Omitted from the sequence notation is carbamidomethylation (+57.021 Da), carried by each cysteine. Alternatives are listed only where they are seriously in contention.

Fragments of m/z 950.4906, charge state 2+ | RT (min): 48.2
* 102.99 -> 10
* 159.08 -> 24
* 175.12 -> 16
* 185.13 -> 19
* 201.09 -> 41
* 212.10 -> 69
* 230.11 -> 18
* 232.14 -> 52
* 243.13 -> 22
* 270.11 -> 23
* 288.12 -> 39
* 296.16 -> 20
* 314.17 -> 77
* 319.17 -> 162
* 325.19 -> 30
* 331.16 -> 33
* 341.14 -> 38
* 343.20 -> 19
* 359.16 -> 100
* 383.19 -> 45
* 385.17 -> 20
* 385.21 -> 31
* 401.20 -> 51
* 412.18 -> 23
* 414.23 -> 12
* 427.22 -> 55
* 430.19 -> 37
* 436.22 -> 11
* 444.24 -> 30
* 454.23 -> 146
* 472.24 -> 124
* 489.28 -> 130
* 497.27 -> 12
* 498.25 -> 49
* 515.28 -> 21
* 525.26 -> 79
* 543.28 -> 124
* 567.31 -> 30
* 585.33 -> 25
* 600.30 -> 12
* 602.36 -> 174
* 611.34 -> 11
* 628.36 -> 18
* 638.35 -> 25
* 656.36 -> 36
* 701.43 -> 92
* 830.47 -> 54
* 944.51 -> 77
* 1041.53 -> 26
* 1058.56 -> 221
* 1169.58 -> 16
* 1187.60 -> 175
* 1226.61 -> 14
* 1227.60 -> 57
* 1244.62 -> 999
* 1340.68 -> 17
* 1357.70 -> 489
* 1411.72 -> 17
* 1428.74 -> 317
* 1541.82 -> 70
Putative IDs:
1) ASAELALGENNEVLK[+42.0106]SGR, probability 0.99
Modified residues: acetylation on K15
Mass error: -1.6 ppm
Matched intensity: 91%
Bonds covered: 16 of 17
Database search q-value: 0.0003
Protein's organism: Mus musculus
Order not fixed by the main ion series: A1-S2
Peak assignments: 159.08 is b2 | 175.12 is y1 | 185.13 is internal LA | 201.09 is internal AE | 212.10 is b3-H2O | 230.11 is b3 | 232.14 is y2 | 243.13 is internal EL | 270.11 is internal SAE-H2O | 288.12 is internal SAE | 296.16 is internal AEL-H2O | 314.17 is internal AEL | 319.17 is y3 | 331.16 is a4 | 341.14 is b4-H2O | 359.16 is b4 | 385.21 is internal AELA | 401.20 is internal SAEL | 444.24 is a5 | 454.23 is b5-H2O | 472.24 is b5 | 489.28 is y4 | 515.28 is a6 | 525.26 is b6-H2O | 543.28 is b6 | 602.36 is y5 | 628.36 is a7 | 638.35 is b7-H2O | 656.36 is b7 | 701.43 is y6 | 830.47 is y7 | 944.51 is y8 | 1041.53 is y9-NH3 | 1058.56 is y9 | 1169.58 is y10-H2O | 1187.60 is y10 | 1226.61 is y11-H2O | 1227.60 is y11-NH3 | 1244.62 is y11 | 1340.68 is y12-NH3 | 1357.70 is y12 | 1428.74 is y13 | 1541.82 is y14

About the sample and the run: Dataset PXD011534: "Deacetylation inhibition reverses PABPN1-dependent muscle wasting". The sample derives from Mus musculus. Sample conditions: genotype: PABPN1 knockdown (shRNA); extract: acetyl-lysine peptide enrichment. The proteins underwent trypsin digestion. Data were collected on Q Exactive.